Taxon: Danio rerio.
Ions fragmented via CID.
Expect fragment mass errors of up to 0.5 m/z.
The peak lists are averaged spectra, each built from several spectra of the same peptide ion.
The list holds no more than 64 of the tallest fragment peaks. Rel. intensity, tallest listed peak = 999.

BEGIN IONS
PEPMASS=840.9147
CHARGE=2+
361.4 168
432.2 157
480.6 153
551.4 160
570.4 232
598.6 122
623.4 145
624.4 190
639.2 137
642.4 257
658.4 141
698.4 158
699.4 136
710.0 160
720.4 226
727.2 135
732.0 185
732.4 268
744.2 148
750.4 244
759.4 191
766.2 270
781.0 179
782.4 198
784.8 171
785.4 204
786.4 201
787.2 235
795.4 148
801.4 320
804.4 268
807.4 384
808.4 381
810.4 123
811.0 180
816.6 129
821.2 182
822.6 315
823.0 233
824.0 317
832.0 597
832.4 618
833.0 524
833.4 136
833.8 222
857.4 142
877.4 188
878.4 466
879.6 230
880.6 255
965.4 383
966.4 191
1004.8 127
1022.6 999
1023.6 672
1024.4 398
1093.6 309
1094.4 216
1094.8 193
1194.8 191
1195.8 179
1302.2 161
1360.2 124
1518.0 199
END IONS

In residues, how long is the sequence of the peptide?
Length: 17 residues.

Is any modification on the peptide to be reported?
Yes, specifically carbamidomethylation on C12.

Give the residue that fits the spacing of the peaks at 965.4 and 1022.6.
The gap equals 57.2 and corresponds to glycine (G), which has a residue mass of 57.0.

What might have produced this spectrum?
* VTATNTAGSASC(+57.02)QATLK, probability 0.99

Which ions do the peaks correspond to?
{"1022.6": "y10", "1023.6": "y10 iso1", "832.4": "precursor-H2O++", "878.4": "y8", "807.4": "y7", "965.4": "y9", "1093.6": "y11", "642.4": "b7-NH3", "570.4": "b6-H2O", "879.6": "y8 iso1", "720.4": "y6", "1094.4": "y11 iso1", "785.4": "b9-H2O", "966.4": "y9 iso1", "1194.8": "y12", "1195.8": "y12 iso1", "361.4": "y3", "698.4": "b8-H2O", "432.2": "y4", "857.4": "b10-NH3"}

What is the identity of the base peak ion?
For m/z 1022.6, the assignment is y10: the last 10 residues (GSASCQATLK), charge 1+.

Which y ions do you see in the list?
y3, y4, y6, y7, y8, y9, y10, y11 and y12.

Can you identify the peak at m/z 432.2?
The peak at m/z 432.2 is the ion y4, which here means the last 4 residues (ATLK), charge 1+.